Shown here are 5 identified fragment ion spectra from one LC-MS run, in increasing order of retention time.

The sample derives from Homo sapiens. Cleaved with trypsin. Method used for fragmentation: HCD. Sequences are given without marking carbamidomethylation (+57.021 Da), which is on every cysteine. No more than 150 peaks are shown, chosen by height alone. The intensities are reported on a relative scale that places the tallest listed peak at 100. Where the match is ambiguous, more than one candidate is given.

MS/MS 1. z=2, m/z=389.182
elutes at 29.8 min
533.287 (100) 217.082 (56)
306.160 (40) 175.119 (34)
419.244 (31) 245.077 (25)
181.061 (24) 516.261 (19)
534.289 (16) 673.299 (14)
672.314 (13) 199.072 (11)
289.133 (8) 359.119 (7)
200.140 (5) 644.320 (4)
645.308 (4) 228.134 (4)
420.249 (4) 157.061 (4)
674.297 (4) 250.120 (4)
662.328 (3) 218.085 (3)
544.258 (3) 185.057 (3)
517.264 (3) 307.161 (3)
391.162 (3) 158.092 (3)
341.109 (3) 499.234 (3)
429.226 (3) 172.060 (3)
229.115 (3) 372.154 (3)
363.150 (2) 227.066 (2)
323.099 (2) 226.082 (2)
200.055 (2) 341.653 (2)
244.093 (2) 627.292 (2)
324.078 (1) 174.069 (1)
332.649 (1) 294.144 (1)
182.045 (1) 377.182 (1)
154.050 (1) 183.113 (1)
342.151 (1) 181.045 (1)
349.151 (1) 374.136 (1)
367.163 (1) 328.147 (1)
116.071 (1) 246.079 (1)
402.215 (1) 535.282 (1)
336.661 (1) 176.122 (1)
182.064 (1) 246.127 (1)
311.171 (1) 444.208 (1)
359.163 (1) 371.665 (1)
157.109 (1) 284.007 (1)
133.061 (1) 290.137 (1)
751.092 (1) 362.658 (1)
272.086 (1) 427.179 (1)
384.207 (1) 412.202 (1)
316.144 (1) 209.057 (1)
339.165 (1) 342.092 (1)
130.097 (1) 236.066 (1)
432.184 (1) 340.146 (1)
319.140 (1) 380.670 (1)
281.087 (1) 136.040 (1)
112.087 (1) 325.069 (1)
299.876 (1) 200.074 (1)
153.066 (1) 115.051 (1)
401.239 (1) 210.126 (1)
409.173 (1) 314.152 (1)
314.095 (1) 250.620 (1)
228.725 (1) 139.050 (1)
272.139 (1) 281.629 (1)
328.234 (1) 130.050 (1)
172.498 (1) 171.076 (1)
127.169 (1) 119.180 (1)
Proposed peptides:
1) DENIMR (99%)
Marked peaks: 112.087 [imm. R-17]; 157.109 [y1-18]; 158.092 [y1-17]; 175.119 [y1]; 176.122 [y1 13C]; 200.140 [internal NI-28]; 217.082 [a2]; 218.085 [a2 13C]; 226.082 [internal EN-18]; 227.066 [b2-18]; 228.134 [internal NI]; 244.093 [internal EN]; 245.077 [b2]; 246.079 [b2 13C]; 289.133 [y2-17]; 290.137 [y2-17 13C]; 306.160 [y2]; 307.161 [y2 13C]; 341.109 [b3-18]; 342.092 [b3-17]; 359.119 [b3]; 380.670 [precursor-17^2]; 402.215 [y3-17]; 419.244 [y3]; 420.249 [y3 13C]; 516.261 [y4-17]; 517.264 [y4-17 13C]; 533.287 [y4]; 534.289 [y4 13C]; 644.320 [y5-18]; 645.308 [y5-17]; 662.328 [y5]

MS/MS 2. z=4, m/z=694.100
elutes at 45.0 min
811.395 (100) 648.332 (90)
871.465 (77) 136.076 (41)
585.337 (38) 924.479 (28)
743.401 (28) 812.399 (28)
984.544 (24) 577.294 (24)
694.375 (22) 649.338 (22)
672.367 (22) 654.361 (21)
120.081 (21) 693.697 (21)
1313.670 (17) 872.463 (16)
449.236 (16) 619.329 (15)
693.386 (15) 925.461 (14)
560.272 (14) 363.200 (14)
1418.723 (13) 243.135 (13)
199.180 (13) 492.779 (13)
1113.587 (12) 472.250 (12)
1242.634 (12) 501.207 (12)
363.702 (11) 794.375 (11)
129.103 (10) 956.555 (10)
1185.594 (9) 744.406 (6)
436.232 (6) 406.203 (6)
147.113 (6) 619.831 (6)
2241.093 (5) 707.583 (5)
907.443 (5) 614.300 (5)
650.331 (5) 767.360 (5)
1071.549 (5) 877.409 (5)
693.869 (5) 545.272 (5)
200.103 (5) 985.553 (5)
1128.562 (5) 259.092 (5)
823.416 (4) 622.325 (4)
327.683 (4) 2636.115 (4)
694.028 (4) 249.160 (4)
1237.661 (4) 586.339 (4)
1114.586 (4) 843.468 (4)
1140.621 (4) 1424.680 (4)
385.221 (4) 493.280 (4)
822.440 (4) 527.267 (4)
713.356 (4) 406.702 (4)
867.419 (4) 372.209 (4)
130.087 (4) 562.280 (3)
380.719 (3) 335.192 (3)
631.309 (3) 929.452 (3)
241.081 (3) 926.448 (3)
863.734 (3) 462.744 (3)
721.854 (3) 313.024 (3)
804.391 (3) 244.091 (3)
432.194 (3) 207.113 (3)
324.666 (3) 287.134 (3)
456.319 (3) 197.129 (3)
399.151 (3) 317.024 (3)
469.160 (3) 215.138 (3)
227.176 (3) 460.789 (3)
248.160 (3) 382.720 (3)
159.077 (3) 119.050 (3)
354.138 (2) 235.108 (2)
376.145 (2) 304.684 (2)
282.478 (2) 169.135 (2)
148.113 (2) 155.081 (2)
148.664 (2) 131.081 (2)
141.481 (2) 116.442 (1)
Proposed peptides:
1) RVESISAQLEEASSTGGFLYAQNSTK (99%)
Marked peaks: 120.081 [imm. F]; 129.103 [y1-18]; 130.087 [y1-17]; 131.081 [internal SA-28]; 136.076 [imm. Y]; 147.113 [y1]; 159.077 [internal SA]; 200.103 [internal AQ]; 207.113 [internal YA-28]; 215.138 [internal LE-28]; 235.108 [internal YA]; 241.081 [internal EE-18]; 243.135 [internal LE]; 248.160 [y2]; 259.092 [internal EE]; 287.134 [internal SAQ]; 324.666 [y6^2]; 327.683 [b6-18^2]; 335.192 [y3]; 363.200 [b7-18^2]; 363.702 [b7-18^2 13C]; 372.209 [b7^2]; 385.221 [b3]; 406.203 [y7^2]; 406.702 [y7^2 13C]; 436.232 [b8^2]; 449.236 [y4]; 462.744 [y8^2]; 472.250 [b4]; 492.779 [b9^2]; 493.280 [b9^2 13C]; 527.267 [y9-18^2]; 560.272 [y5-17]; 577.294 [y5]; 585.337 [b5]; 586.339 [b5 13C]; 631.309 [y6-17]; 648.332 [y6]; 649.338 [y6 13C]; 654.361 [b6-18]; 672.367 [b6]; 721.854 [y14-18^2]; 743.401 [b7]; 744.406 [b7 13C]; 794.375 [y7-17]; 811.395 [y7]; 812.399 [y7 13C]; 823.416 [b16^2]; 843.468 [a8]; 871.465 [b8]; 872.463 [b8 13C]; 907.443 [y8-17]; 924.479 [y8]; 925.461 [b18^2]; 956.555 [a9]; 984.544 [b9]; 985.553 [b9 13C]; 1071.549 [y9]; 1113.587 [b10]; 1114.586 [b10 13C]; 1128.562 [y10]; 1185.594 [y11]; 1242.634 [b11]; 1313.670 [b12]

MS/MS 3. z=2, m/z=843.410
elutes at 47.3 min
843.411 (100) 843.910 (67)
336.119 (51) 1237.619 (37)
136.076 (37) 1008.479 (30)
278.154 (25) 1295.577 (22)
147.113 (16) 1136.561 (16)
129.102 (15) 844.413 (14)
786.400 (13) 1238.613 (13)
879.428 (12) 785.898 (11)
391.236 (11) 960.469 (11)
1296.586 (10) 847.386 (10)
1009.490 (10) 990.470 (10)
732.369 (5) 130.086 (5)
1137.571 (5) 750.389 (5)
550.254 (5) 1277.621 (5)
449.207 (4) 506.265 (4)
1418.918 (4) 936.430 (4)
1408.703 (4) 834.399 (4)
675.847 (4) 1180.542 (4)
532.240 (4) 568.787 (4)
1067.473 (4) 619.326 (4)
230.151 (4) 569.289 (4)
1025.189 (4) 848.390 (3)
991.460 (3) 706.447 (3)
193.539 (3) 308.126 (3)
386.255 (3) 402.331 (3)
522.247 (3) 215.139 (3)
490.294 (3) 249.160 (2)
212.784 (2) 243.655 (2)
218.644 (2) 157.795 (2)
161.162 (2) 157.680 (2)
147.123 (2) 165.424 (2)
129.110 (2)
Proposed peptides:
1) DGYITKEEMLDIMK (99%)
Marked peaks: 129.102 [y1-18]; 130.086 [y1-17]; 136.076 [imm. Y]; 147.113 [y1]; 215.139 [internal IT]; 230.151 [internal TK]; 278.154 [y2]; 308.126 [a3]; 336.119 [b3]; 391.236 [y3]; 449.207 [b4]; 506.265 [y4]; 532.240 [b5-18]; 550.254 [b5]; 568.787 [y9^2]; 569.289 [y9^2 13C]; 675.847 [y11^2]; 732.369 [y6-18]; 750.389 [y6]; 785.898 [y13^2]; 786.400 [y13^2 13C]; 834.399 [precursor-18^2]; 843.411 [precursor^2]; 843.910 [precursor^2 13C]; 844.413 [precursor^2 13C2]; 879.428 [y7]; 936.430 [b8]; 990.470 [y8-18]; 1008.479 [y8]; 1009.490 [y8 13C]; 1067.473 [b9]; 1136.561 [y9]; 1137.571 [y9 13C]; 1180.542 [b10]; 1237.619 [y10]; 1238.613 [y10 13C]; 1295.577 [b11]; 1296.586 [b11 13C]

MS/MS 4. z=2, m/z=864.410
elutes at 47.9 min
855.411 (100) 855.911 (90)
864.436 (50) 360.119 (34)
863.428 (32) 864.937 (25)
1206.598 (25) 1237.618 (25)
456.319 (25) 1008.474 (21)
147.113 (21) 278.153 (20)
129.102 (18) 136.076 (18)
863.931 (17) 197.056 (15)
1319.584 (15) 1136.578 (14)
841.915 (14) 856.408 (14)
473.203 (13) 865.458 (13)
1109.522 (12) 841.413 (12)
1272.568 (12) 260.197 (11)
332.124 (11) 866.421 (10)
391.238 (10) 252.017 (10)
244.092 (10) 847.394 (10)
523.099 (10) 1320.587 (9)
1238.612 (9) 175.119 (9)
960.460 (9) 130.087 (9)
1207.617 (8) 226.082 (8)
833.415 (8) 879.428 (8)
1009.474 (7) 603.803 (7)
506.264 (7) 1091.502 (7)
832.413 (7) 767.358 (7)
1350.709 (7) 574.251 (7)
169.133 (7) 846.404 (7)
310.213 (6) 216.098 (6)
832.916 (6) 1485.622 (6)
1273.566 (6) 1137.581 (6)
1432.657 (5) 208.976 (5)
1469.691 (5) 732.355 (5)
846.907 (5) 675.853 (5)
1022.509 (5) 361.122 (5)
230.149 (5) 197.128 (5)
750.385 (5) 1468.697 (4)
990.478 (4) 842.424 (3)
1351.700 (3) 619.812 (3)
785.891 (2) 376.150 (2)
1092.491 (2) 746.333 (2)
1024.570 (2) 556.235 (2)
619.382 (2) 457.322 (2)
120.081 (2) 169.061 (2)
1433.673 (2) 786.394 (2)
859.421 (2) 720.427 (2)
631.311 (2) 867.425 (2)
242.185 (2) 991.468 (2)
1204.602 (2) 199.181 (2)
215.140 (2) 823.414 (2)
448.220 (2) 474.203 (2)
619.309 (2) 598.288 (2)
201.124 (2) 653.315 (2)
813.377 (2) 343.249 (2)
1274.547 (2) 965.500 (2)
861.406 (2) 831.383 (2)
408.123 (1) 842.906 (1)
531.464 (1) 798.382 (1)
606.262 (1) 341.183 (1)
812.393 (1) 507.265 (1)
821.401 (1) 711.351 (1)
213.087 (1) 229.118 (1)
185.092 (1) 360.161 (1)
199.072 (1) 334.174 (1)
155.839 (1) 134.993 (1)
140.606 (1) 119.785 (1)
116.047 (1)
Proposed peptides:
1) [+42.0106]-DGYITKEEMLDIMK (90%)
Marked peaks: 129.102 [y1-18]; 130.087 [y1-17]; 136.076 [imm. Y]; 147.113 [y1]; 197.056 [b2-18]; 197.128 [internal IT-18]; 201.124 [internal LD-28]; 215.140 [internal IT]; 229.118 [internal LD]; 230.149 [internal TK]; 278.153 [y2]; 334.174 [internal GYI]; 360.119 [b3-18]; 360.161 [internal MLD]; 361.122 [b3-18 13C]; 391.238 [y3]; 473.203 [b4-18]; 474.203 [b4-18 13C]; 506.264 [y4]; 507.265 [y4 13C]; 574.251 [b5-18]; 619.309 [y10^2]; 675.853 [y11^2]; 750.385 [y6]; 785.891 [y13^2]; 786.394 [y13^2 13C]; 831.383 [b7-18]; 855.411 [precursor-18^2]; 855.911 [precursor-18^2 13C]; 856.408 [precursor-18^2 13C2]; 879.428 [y7]; 1008.474 [y8]; 1009.474 [y8 13C]; 1136.578 [y9]; 1137.581 [y9 13C]; 1237.618 [y10]; 1238.612 [y10 13C]; 1319.584 [b11-18]; 1320.587 [b11-18 13C]; 1350.709 [y11]; 1432.657 [b12-18]; 1433.673 [b12-18 13C]

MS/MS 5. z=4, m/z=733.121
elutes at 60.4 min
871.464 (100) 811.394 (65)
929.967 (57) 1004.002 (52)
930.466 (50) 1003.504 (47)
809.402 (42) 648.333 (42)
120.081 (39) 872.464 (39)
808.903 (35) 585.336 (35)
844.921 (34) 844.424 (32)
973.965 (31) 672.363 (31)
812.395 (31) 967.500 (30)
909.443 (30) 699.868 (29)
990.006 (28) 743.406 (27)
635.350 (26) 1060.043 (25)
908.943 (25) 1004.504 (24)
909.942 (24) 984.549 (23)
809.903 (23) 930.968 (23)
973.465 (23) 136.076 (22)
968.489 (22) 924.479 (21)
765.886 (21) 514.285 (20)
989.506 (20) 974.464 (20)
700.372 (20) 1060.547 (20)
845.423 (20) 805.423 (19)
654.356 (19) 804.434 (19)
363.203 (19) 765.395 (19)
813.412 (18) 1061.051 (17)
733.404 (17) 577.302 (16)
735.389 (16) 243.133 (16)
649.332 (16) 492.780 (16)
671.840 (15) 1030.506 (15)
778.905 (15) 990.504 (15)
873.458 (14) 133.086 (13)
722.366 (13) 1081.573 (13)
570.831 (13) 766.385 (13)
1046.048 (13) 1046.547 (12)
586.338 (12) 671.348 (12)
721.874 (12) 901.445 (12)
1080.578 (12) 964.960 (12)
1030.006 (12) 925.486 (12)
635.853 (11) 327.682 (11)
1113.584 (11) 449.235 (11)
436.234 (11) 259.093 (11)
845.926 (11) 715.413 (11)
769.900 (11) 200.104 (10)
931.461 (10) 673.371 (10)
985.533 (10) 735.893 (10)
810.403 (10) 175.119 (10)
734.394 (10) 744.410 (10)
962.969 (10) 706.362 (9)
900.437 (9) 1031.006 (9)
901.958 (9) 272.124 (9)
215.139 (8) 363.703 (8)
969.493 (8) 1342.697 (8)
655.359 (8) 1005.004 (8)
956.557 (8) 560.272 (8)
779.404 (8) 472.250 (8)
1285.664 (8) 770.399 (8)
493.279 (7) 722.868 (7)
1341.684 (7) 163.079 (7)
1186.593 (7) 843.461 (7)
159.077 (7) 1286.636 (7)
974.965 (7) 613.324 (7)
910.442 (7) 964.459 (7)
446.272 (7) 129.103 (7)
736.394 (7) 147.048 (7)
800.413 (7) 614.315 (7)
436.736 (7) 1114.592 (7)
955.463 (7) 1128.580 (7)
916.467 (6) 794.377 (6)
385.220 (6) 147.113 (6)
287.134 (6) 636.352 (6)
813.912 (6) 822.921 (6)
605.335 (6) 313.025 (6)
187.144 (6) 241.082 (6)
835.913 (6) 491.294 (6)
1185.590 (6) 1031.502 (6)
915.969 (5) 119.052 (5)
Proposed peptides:
1) RVESISAQLEEASSTGGFLYAQNSTKR (99%)
Marked peaks: 120.081 [b2-17^2]; 136.076 [imm. Y]; 159.077 [internal SA]; 175.119 [y1]; 200.104 [internal AQ]; 215.139 [internal LE-28]; 241.082 [internal EE-18]; 243.133 [internal LE]; 259.093 [internal EE]; 287.134 [internal SAQ]; 327.682 [b6-18^2]; 363.203 [b7-18^2]; 363.703 [b7-18^2 13C]; 385.220 [b3]; 436.234 [b8^2]; 436.736 [b8^2 13C]; 472.250 [b4]; 491.294 [y4]; 492.780 [b9^2]; 493.279 [b9^2 13C]; 585.336 [b5]; 586.338 [b5 13C]; 605.335 [y5]; 648.333 [b12-18^2]; 654.356 [b6-18]; 655.359 [b6-18 13C]; 671.348 [y12^2]; 672.363 [b6]; 673.371 [b6 13C]; 715.413 [a7]; 721.874 [y13^2]; 743.406 [b7]; 744.410 [b7 13C]; 765.395 [y14^2]; 804.434 [y7]; 808.903 [y15^2]; 809.402 [y15^2 13C]; 809.903 [y15^2 13C2]; 810.403 [y15^2 13C3]; 835.913 [y16-17^2]; 844.424 [y16^2]; 844.921 [y16^2 13C]; 845.423 [y16^2 13C2]; 845.926 [y16^2 13C3]; 871.464 [b8]; 872.464 [b8 13C]; 900.437 [y17-17^2]; 908.943 [y17^2]; 909.443 [y17^2 13C]; 909.942 [y17^2 13C2]; 910.442 [y17^2 13C3]; 956.557 [a9]; 964.459 [y18-18^2]; 964.960 [y18-17^2]; 967.500 [y8]; 973.465 [y18^2]; 973.965 [y18^2 13C]; 974.464 [y18^2 13C2]; 974.965 [y18^2 13C3]; 984.549 [b9]; 1030.006 [y19^2]; 1030.506 [y19^2 13C]; 1031.006 [y19^2 13C2]; 1031.502 [y19^2 13C3]; 1080.578 [y9]; 1081.573 [y9 13C]; 1113.584 [b10]; 1114.592 [b10 13C]; 1341.684 [y12]; 1342.697 [y12 13C]